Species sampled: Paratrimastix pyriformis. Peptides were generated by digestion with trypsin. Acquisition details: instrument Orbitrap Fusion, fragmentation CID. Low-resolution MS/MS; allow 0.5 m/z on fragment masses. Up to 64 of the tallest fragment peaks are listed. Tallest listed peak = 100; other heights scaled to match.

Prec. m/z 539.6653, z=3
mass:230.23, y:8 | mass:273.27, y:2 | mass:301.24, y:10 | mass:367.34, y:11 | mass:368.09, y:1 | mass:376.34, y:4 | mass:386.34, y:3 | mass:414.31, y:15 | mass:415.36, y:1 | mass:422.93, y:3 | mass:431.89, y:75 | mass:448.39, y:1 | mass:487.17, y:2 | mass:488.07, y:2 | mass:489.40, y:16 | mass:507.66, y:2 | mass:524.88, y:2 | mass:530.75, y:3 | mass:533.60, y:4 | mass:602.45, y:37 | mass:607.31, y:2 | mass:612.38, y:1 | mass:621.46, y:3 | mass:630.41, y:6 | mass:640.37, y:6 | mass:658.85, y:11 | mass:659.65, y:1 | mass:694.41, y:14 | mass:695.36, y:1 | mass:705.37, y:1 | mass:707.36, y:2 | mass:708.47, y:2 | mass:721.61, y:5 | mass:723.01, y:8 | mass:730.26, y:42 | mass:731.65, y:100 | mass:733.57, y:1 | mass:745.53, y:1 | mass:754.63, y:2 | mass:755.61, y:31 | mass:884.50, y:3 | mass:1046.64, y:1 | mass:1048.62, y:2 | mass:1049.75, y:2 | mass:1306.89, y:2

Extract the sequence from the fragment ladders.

Precursor record: m/z 539.6653 | charge 3+ | neutral mass 1615.974 Da.

Start at 1.007 (a proton) and follow the b series from the N-terminus:
b1 301.24: +300.23 = A with the terminal +229.16
b2 414.31: +113.07 = L/I
b4 640.37: +226.06 = a gap that may be E + P, or L/I + L/I (this step gives no order)
b5 755.61: +115.24 = D
b6 884.50: +128.89 = E
Remainder from the last b ion to MH+ minus water: 714.47 = maybe K(+229.16) + K(+229.16)

What the steps support is [+229.1629]-AL(226.06 Da)DE(714.47 Da); they leave the rest open. Leu and Ile weigh the same, so both are written L.

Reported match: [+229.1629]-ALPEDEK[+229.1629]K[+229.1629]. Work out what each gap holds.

226.06 Da is PE, whose residues add up to 226.095.
714.47 Da is K[+229.1629]K[+229.1629], whose residues add up to 714.516.
The peptide's calculated mass is 1615.975 Da.

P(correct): 99%
Assigned peaks:
376.34,y1
733.57,y2
367.34,y2 2+
431.89,y3 2+
489.40,y4 2+
602.45,y6 2+
658.85,y7 2+
301.24,b1
414.31,b2
640.37,b4
755.61,b5
884.50,b6
621.46,b7 2+
273.27,a1
386.34,a2
415.36,b2 isotope